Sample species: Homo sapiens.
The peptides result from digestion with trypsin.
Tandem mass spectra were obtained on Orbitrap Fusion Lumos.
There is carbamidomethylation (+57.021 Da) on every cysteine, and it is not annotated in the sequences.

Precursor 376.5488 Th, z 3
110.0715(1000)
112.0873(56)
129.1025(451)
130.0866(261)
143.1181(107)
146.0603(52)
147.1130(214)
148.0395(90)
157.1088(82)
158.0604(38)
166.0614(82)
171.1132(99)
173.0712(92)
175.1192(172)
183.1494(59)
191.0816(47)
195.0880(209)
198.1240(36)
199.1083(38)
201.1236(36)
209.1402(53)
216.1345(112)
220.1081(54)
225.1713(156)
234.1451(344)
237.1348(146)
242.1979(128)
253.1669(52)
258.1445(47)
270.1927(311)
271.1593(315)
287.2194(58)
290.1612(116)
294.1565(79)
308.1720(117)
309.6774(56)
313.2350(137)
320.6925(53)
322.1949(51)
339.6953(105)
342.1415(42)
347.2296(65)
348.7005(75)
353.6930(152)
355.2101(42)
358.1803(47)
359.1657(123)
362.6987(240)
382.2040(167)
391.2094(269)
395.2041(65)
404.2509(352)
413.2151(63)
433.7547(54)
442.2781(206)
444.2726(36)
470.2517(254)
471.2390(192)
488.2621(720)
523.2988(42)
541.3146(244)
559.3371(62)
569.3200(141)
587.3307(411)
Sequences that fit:
* RLW(+31.99)VHGLSK (confidence 90%)
PTMs: dioxidation on W3
Theoretical neutral mass: 1126.6247 Da
Precursor error: -0.1 ppm
Matched intensity: 77%
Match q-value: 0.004
Measured neutral mass: 1126.625 Da
Order not shown by the fragments: R1-L2
Peak annotations:
110.0715(1000) "immonium H"
112.0873(56) "immonium R-NH3"
129.1025(451) "y1-H2O"
130.0866(261) "y1-NH3"
143.1181(107) "int(GL-CO)"
146.0603(52) "none"
147.1130(214) "y1"
148.0395(90) "none"
157.1088(82) "none"
158.0604(38) "none"
166.0614(82) "none"
171.1132(99) "int(GL)"
173.0712(92) "none"
175.1192(172) "none"
183.1494(59) "none"
191.0816(47) "none"
195.0880(209) "int(HG)"
198.1240(36) "none"
199.1083(38) "none"
201.1236(36) "int(LS)"
209.1402(53) "int(VH-CO)"
216.1345(112) "y2-H2O"
220.1081(54) "none"
225.1713(156) "none"
234.1451(344) "y2"
237.1348(146) "int(VH)"
242.1979(128) "a2"
253.1669(52) "b2-NH3"
258.1445(47) "int(GLS)"
270.1927(311) "b2"
271.1593(315) "y5++"
287.2194(58) "none"
290.1612(116) "none"
294.1565(79) "int(VHG)"
308.1720(117) "int(HGL)"
309.6774(56) "none"
313.2350(137) "none"
320.6925(53) "y6++"
322.1949(51) "none"
339.6953(105) "none"
342.1415(42) "none"
347.2296(65) "y3"
348.7005(75) "none"
353.6930(152) "b5-H2O++"
355.2101(42) "none"
358.1803(47) "none"
359.1657(123) "none"
362.6987(240) "b5++"
382.2040(167) "b6-H2O++"
391.2094(269) "b6++"
395.2041(65) "int(HGLS)"
404.2509(352) "y4"
413.2151(63) "none"
433.7547(54) "none"
442.2781(206) "none"
444.2726(36) "none"
470.2517(254) "b3-H2O"
471.2390(192) "b3-NH3"
488.2621(720) "b3"
523.2988(42) "y5-H2O"
541.3146(244) "y5"
559.3371(62) "a4"
569.3200(141) "b4-H2O"
587.3307(411) "b4"